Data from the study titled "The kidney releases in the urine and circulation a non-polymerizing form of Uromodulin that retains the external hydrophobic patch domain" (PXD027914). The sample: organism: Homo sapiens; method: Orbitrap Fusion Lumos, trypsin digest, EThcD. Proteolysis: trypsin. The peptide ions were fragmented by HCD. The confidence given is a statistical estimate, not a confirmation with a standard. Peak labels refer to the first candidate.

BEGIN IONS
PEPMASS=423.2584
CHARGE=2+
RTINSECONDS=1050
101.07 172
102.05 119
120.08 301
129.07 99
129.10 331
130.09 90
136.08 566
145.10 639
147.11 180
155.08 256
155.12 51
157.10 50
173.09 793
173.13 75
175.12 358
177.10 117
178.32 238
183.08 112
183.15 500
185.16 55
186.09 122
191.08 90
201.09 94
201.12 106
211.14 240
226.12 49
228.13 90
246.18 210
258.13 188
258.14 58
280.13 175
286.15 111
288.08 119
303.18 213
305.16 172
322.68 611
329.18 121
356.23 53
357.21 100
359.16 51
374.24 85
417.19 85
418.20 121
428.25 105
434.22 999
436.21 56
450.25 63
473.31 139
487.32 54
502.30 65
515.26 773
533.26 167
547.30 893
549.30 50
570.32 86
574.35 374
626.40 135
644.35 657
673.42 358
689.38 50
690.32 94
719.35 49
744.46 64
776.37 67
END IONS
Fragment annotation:
147.11	y1
246.18	y2
374.24	y3
473.31	y4
574.35	y5
673.42	y6
744.46	y7
173.09	b2
129.10	y1-H2O
130.09	y1-NH3
356.23	y3-H2O
357.21	y3-NH3
155.08	b2-H2O
145.10	a2
329.18	TVQ internal
428.25	VTVQ internal
101.07	imm(Q)
Possible identities:
* TAVTVQVK: 99%
PTMs: none | Chemical formula: C37H68N10O12 | Theoretical neutral mass: 844.5018 Da | Precursor error: +0.5 ppm | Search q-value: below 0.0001 | Residues whose order the peaks leave open: none
Probably co-isolated: AGGFPGADR/2 at m/z 424.21, with b2 129.07, y1 175.12, b3 186.09, y4 418.20, y5 515.26, y7 719.35, y8 776.37